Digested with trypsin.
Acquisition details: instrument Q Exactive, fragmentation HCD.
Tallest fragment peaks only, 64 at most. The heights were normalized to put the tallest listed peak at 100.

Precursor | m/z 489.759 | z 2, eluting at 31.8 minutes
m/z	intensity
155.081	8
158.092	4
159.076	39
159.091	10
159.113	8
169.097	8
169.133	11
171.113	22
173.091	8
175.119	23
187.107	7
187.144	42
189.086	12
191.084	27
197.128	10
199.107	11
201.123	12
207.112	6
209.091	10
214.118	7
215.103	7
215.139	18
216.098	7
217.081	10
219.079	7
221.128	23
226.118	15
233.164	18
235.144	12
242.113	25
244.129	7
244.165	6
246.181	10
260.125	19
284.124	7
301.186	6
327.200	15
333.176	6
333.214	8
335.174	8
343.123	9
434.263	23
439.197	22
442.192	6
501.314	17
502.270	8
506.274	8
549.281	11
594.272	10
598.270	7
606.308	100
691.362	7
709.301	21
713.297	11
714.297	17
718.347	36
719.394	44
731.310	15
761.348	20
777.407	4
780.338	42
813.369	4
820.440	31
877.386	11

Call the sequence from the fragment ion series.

Precursor m/z 489.759 at 2+ works out to 977.503 Da neutral mass.

The y ladder begins at 19.018 (water plus a proton) and is read from the C-terminus:
y2 246.181: +227.163 = a gap that may be K + V (this step gives no order)
y3 333.214: +87.033 = S
y4 434.263: +101.049 = T
y5 549.281: +115.018 = D
y6 606.308: +57.027 = G
y7 719.394: +113.086 = L/I
y8 820.440: +101.046 = T
Mass difference, last y ion to MH+: 158.07 = a gap that may be A + S, or G + T (this step gives no order)

In the b series, reading runs from the N-terminus and begins at a proton (1.007):
b2 159.076: +158.069 = a gap that may be A + S, or G + T (this step gives no order)
b3 260.125: +101.049 = T

Partial sequence: (158.069 Da)TLGDTS(227.163 Da). L is written for L/I.

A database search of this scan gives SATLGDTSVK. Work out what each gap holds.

SA weighs 158.069, for the gap of 158.069.
VK weighs 227.163, for the gap of 227.163.
Peptide mass: 977.503 Da (calculated).

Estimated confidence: confident
Assignments: 159.076 (b2), 242.113 (b3-H2O), 246.181 (y2), 260.125 (b3), 333.214 (y3), 434.263 (y4), 549.281 (y5), 606.308 (y6), 719.394 (y7), 820.440 (y8)